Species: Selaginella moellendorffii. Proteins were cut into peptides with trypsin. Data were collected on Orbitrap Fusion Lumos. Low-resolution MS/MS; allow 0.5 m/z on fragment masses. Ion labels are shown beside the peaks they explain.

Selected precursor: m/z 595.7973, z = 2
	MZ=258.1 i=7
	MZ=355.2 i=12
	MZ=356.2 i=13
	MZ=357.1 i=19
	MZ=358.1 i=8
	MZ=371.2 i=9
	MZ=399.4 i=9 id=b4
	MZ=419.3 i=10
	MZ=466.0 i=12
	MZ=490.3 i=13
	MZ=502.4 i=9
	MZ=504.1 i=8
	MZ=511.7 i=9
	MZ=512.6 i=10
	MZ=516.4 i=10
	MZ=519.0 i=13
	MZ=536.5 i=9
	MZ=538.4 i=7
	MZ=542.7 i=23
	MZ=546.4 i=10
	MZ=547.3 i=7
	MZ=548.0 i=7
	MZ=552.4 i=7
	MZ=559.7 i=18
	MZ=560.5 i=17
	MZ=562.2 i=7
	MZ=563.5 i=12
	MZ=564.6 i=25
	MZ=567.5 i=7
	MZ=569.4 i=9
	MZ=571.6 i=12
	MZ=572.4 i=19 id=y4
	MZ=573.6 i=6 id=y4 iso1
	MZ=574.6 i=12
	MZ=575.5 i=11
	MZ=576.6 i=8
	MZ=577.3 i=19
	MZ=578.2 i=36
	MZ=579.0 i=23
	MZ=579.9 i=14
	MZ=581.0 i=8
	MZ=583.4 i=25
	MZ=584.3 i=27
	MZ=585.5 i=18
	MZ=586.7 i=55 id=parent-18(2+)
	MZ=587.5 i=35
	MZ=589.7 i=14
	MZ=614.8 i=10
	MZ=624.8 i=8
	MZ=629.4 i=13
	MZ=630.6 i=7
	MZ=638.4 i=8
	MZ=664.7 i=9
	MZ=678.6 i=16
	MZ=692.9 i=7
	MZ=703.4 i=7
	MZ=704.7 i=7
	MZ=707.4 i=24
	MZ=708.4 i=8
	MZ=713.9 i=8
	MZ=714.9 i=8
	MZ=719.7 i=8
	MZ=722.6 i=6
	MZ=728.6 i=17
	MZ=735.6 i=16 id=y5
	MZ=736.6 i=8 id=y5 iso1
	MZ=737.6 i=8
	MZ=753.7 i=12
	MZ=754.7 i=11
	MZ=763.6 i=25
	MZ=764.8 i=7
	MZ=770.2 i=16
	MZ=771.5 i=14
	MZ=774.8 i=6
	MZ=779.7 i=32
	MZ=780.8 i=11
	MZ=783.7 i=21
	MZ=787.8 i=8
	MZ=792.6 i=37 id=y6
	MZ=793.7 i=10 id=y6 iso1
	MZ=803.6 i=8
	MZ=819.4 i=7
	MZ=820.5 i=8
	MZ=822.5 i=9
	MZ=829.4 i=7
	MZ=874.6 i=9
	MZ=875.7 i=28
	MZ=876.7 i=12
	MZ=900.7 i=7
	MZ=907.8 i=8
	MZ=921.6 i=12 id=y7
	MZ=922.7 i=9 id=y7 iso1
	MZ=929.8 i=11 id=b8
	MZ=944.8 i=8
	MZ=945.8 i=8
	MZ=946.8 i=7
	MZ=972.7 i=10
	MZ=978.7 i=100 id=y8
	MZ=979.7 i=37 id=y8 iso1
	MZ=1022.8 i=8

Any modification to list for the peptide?
Nope.

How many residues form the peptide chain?
It contains 10 residues.

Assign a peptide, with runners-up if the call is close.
{"VLGEGYYFSR": "firm"}